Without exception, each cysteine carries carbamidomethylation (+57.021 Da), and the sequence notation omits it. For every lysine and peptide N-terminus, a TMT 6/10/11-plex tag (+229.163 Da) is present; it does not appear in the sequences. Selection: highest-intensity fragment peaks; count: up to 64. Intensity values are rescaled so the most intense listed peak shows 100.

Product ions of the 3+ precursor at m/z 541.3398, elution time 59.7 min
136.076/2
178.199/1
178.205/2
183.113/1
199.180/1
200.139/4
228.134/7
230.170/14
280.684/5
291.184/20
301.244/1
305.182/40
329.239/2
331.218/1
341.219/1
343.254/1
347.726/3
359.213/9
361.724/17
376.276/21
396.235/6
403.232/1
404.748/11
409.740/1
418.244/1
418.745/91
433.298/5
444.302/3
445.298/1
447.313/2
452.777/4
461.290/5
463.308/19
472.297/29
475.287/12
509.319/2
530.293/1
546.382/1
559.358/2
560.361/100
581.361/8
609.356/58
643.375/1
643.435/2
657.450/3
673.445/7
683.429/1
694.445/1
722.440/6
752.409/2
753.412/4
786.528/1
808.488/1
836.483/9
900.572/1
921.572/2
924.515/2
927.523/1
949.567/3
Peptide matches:
  ELHINLIPSK, almost certain, 99%
Modified residues: only the fixed ones
Chemical formula: C69[13C]8H130N16[15N]2O19
Precursor error: +0.4 ppm
Bond coverage: 9 of 9
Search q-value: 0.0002
Species: Mus musculus
Neutral mass: 1620.998 Da
Order not fixed by the main ion series: none
Annotation:
136.076/2 (unknown)
178.199/1 (unknown)
178.205/2 (unknown)
183.113/1 (unknown)
199.180/1 (unknown)
200.139/4 (internal IN-CO)
228.134/7 (internal IN)
230.170/14 (tag ion)
280.684/5 (y3^2+)
291.184/20 (unknown)
301.244/1 (unknown)
305.182/40 (b3^2+)
329.239/2 (unknown)
331.218/1 (a1)
341.219/1 (internal INL)
343.254/1 (unknown)
347.726/3 (unknown)
359.213/9 (b1)
361.724/17 (b4^2+)
376.276/21 (y1)
396.235/6 (unknown)
403.232/1 (unknown)
404.748/11 (unknown)
409.740/1 (b5-H2O^2+)
418.244/1 (unknown)
418.745/91 (b5^2+)
433.298/5 (unknown)
444.302/3 (a2)
445.298/1 (y2-H2O)
447.313/2 (unknown)
452.777/4 (unknown)
461.290/5 (unknown)
463.308/19 (y2)
472.297/29 (b2)
475.287/12 (b6^2+)
509.319/2 (unknown)
530.293/1 (unknown)
546.382/1 (unknown)
559.358/2 (unknown)
560.361/100 (y3)
581.361/8 (a3)
609.356/58 (b3)
643.375/1 (unknown)
643.435/2 (unknown)
657.450/3 (unknown)
673.445/7 (y4)
683.429/1 (unknown)
694.445/1 (a4)
722.440/6 (b4)
752.409/2 (unknown)
753.412/4 (unknown)
786.528/1 (y5)
808.488/1 (a5)
836.483/9 (b5)
900.572/1 (y6)
921.572/2 (a6)
924.515/2 (unknown)
927.523/1 (unknown)
949.567/3 (b6)

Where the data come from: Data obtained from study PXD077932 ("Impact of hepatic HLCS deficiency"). The sample is from Mus musculus. Digestion was done with trypsin. The instrument was Orbitrap Fusion Lumos, and the fragmentation method was HCD.